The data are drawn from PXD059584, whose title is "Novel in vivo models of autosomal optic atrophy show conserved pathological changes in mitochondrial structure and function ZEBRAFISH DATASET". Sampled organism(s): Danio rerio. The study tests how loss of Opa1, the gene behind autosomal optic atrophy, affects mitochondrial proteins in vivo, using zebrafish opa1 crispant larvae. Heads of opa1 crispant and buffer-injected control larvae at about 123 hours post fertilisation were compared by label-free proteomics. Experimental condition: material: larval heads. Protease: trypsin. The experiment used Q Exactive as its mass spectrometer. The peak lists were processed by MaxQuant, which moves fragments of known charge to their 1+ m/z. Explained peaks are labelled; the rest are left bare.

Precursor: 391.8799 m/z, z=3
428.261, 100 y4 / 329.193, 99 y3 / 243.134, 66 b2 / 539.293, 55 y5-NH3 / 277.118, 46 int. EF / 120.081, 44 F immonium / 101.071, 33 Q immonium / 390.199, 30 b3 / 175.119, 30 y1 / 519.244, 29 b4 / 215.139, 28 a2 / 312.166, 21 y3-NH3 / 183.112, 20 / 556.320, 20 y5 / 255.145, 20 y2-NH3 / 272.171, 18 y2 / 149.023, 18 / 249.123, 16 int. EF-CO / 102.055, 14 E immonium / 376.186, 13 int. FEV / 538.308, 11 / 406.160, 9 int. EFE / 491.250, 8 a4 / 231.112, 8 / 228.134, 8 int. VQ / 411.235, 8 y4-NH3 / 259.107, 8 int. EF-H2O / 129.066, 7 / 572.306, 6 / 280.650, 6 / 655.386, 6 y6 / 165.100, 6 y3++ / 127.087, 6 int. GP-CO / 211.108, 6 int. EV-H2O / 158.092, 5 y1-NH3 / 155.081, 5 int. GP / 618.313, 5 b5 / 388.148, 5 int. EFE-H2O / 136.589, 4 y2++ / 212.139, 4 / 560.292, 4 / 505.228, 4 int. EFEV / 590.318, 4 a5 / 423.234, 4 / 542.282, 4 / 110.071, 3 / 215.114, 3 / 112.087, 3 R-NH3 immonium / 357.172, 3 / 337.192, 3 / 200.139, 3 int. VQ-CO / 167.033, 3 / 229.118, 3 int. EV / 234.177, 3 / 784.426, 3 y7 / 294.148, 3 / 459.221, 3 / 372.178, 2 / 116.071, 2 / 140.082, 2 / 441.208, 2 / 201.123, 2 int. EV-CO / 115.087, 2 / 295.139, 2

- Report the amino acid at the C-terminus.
  Residue: arginine (R).

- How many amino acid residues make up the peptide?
  It has 10 residues.

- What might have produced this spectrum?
  LEFEVQVGPR
Probability correct: 99%

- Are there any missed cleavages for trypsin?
  It has none.

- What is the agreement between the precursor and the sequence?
  The theoretical m/z is 391.8803, which gives an error of -0.9 ppm.

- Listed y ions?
  y1, y2, y3, y4, y5, y6 and y7.